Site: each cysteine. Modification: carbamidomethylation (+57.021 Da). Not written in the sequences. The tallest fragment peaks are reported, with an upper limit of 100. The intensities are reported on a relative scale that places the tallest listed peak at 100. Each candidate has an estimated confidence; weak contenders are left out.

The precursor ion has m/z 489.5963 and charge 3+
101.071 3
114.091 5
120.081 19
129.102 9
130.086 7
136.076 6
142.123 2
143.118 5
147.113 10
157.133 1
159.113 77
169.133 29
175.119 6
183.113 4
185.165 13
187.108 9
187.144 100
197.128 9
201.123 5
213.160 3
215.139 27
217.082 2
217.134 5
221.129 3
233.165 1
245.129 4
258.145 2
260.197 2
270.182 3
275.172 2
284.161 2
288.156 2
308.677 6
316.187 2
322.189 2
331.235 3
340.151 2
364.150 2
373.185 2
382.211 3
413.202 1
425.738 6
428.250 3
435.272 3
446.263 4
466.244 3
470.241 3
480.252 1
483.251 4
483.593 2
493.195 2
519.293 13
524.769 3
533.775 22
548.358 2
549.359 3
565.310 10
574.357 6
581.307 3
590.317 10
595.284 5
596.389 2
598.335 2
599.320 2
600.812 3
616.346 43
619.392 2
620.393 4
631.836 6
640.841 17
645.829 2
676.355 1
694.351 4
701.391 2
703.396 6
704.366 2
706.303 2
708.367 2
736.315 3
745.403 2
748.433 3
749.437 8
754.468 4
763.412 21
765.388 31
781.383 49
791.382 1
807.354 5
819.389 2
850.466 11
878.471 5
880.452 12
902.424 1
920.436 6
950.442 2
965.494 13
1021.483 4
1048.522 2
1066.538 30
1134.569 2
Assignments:
- 120.081: imm. F
- 129.102: y1-H2O
- 130.086: y1-NH3
- 147.113: y1
- 159.113: a2
- 187.108: b2
- 260.197: y2
- 288.156: b3
- 316.187: TLT internal
- 331.235: y3
- 364.150: TDF internal
- 425.738: y7 2+
- 428.250: y4-H2O
- 446.263: y4
- 483.251: y8 2+
- 483.593: precursor-H2O 3+
- 493.195: TDFE internal
- 524.769: y9-H2O 2+
- 533.775: y9 2+
- 574.357: y5
- 581.307: y10-H2O 2+
- 590.317: y10 2+
- 631.836: y11-H2O 2+
- 640.841: y11 2+
- 703.396: y6
- 850.466: y7
- 965.494: y8
- 1066.538: y9
Proposed peptide: SVTLTDFEKDAIK (prob. 99%)
Modified residues: none; Elemental formula: C65H107N15O23; Calculated mass: 1465.7664 Da; Precursor error: +0.4 ppm; Intensity explained: 35%; Backbone bonds with an ion: 11 of 12; Protein match: Obg-like ATPase 1 (KIW84_044067, A0A9D5ASJ5); Location: 232-244; Organism: Pisum sativum; Measured neutral mass: 1465.767 Da; Stretches of unproven order: S1-V2

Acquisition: Taxonomy: Lathyrus oleraceus. The sample: material: chloroplast membrane fraction; extract: sucrose gradient membrane fraction, in-gel tryptic digest. Proteolytic enzyme: trypsin. These spectra were measured on Orbitrap Eclipse.